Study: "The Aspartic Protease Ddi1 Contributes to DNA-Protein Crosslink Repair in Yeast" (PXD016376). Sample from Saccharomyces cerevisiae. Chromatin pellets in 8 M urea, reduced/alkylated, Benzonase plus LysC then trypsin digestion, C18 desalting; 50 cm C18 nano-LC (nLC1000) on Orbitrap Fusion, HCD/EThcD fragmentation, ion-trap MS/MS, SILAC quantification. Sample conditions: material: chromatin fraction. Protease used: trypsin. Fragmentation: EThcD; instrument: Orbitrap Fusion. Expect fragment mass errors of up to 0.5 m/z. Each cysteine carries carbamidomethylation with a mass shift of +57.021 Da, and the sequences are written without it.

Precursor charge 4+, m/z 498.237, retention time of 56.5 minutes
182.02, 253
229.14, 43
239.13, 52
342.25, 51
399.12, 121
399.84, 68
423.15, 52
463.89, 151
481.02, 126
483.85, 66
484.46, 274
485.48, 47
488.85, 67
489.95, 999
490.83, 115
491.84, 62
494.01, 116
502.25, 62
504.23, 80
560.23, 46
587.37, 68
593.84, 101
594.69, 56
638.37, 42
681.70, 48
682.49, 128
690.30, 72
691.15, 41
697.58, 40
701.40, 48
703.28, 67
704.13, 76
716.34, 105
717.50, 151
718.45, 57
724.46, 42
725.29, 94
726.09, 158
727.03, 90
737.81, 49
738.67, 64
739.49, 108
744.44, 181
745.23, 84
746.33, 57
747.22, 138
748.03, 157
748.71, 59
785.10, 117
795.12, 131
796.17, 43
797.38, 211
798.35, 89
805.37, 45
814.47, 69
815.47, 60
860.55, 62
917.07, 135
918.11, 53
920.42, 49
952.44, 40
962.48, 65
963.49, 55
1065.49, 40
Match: LEYHNDHLFDWTMLR
Posterior probability: 99%
Runners-up: none
Formula: C91H128N24O25S
Calculated mass: 1988.9203 Da
Explained intensity: 18%
Source protein: Casein kinase I homolog HRR25 (HRR25, P29295)
Residues: 280-294
Organism: Saccharomyces cerevisiae
Neutral mass: 1988.919 Da
Stretches of unproven order: L1-Y3, N5-H7, M13-L14
Peak annotations:
504.23  z4
690.30  z5
805.37  z6
952.44  z7
1065.49  z8
716.34  z11^2
785.10  z12^2
463.89  c7^2
593.84  c9^2
795.12  c12^2
917.07  c14^2
744.44  c11^2 or a6